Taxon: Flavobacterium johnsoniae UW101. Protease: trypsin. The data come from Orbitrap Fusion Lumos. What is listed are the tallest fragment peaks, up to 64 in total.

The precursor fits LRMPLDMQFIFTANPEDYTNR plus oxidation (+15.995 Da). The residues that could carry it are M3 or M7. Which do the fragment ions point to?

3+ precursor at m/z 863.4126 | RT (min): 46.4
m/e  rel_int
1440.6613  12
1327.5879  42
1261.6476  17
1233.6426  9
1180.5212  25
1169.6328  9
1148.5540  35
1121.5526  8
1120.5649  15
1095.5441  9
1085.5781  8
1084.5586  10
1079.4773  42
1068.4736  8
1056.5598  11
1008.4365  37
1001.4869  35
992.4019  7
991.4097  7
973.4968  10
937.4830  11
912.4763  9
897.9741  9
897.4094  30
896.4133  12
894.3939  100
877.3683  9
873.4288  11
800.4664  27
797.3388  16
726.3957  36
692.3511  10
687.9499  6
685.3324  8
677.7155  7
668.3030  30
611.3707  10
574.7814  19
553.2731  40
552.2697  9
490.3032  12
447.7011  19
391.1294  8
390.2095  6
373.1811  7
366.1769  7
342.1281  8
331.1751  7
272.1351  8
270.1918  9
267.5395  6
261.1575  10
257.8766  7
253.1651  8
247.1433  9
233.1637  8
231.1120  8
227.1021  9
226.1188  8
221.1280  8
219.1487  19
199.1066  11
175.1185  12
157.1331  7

The modification must be on M7, not on M3, to fit b5 at 611.3707 and b6 at 726.3957. The site turns out to be M7: LRMPLDM[Oxidation]QFIFTANPEDYTNR.

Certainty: 99%
Labelled peaks:
  175.1185 y1
  199.1066 PE-CO internal
  227.1021 PE internal
  233.1637 FI-CO internal
  253.1651 b2-NH3
  261.1575 FI internal
  270.1918 b2
  272.1351 y2-NH3
  342.1281 PED internal
  373.1811 y3-NH3
  390.2095 y3
  391.1294 DM[Oxidation]Q internal
  447.7011 y7 2+
  553.2731 y4
  574.7814 b9 2+
  611.3707 b5
  668.3030 y5
  726.3957 b6
  797.3388 y6
  873.4288 b7
  877.3683 y7-NH3
  894.3939 y7
  973.4968 a8
  991.4097 y8-NH3
  1001.4869 b8
  1008.4365 y8
  1079.4773 y9
  1084.5586 b9-CH4SO
  1120.5649 a9
  1148.5540 b9
  1180.5212 y10
  1233.6426 a10
  1261.6476 b10
  1327.5879 y11
  1440.6613 y12